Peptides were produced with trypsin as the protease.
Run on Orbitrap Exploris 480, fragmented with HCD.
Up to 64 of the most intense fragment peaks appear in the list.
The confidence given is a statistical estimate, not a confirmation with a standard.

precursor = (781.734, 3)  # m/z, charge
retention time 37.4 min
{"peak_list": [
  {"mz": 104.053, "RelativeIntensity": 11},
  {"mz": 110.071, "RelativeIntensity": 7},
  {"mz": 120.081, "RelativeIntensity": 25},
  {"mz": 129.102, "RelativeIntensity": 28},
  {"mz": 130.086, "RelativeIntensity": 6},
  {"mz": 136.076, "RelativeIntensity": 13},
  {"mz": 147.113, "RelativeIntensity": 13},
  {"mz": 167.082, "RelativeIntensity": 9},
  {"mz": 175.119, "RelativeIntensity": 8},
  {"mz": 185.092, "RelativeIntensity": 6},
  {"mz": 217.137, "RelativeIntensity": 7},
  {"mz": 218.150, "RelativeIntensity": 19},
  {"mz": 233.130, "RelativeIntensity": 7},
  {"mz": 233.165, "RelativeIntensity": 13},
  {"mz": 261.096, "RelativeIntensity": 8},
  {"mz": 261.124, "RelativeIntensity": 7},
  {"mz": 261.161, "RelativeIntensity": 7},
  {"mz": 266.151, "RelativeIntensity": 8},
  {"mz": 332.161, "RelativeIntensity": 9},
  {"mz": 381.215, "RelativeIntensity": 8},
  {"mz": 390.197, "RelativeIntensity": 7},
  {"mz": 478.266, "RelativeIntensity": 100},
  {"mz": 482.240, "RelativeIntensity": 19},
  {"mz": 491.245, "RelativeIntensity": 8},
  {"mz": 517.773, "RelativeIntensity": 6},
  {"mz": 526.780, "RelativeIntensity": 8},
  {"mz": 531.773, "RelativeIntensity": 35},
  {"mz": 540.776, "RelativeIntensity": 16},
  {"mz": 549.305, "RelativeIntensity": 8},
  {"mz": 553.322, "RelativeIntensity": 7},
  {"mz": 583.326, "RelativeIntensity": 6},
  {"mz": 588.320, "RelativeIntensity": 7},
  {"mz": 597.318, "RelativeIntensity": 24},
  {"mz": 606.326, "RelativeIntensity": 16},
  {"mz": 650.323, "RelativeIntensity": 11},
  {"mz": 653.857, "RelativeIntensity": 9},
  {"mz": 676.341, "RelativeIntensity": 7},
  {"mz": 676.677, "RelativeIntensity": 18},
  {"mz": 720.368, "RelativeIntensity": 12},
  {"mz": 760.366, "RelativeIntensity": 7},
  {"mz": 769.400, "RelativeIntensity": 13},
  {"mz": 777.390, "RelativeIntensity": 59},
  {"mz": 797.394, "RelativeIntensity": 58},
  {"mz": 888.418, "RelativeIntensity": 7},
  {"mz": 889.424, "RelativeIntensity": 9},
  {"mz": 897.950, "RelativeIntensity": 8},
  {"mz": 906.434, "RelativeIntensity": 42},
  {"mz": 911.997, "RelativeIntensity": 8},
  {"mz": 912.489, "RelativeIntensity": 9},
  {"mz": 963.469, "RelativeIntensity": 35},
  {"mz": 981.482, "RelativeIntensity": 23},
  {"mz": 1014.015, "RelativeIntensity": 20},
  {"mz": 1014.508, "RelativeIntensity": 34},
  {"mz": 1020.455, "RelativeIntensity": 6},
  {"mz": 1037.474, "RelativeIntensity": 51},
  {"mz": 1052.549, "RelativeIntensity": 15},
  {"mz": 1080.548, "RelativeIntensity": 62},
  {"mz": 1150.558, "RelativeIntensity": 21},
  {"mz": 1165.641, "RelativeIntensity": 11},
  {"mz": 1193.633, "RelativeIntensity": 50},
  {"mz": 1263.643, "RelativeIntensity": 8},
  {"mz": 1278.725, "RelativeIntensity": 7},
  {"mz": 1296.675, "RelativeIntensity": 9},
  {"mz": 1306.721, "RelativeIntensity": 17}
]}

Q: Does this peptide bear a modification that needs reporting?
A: Negative.

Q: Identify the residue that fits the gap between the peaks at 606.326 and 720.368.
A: The spacing of 114.042 matches asparagine (N), whose residue mass is 114.043.

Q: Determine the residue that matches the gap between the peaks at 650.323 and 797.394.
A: Delta = 147.071; match: phenylalanine (F) (residue mass 147.068).

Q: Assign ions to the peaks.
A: 147.11 y1 +K | 218.15 y2 +A | 381.22 y3 +Y | 478.27 y4 +P | 549.31 y5 +A | 606.33 y6 +G | 720.37 y7 +N | 777.39 y8 +G | 906.43 y9 +E | 1037.47 y10 +M | 1150.56 y11 +L | 1263.64 y12 +L | 650.32 b6 | 797.39 b7 +F | 981.48 b9 +PS | 491.25 b9²⁺ | 1080.55 b10 +V | 540.78 b10²⁺ | 1193.63 b11 +L | 597.32 b11²⁺ | 1306.72 b12 +L | 653.86 b12²⁺ | 897.95 b17²⁺ | 129.10 y1-H2O | 130.09 y1-NH3 | 760.37 y8-NH3 | 888.42 y9-H2O | 1020.46 y10-NH3 | 390.20 b7-H2O²⁺ | 963.47 b9-H2O | 482.24 b9-H2O²⁺ | 531.77 b10-H2O²⁺ | 588.32 b11-H2O²⁺ | 769.40 a7 | 1052.55 a10 | 1165.64 a11 | 1278.73 a12 | 167.08 internal PS-H2O | 185.09 internal PS | 233.13 internal PY-CO | 261.12 internal PY | 332.16 internal SFP | 104.05 Imm-M | 120.08 Imm-F | 136.08 Imm-Y

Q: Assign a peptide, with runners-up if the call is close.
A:
- RYGVSSFPSVLLMEGNGAPYAK [firm, 99%]

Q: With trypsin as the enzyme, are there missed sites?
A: The sequence shows 1: after R1.

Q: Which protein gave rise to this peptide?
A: Thioredoxin domain (Amuc_1841, B2UN47), residues 107 to 128.

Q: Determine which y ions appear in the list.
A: y1, y2, y3, y4, y5, y6, y7, y8, y9, y10, y11 and y12.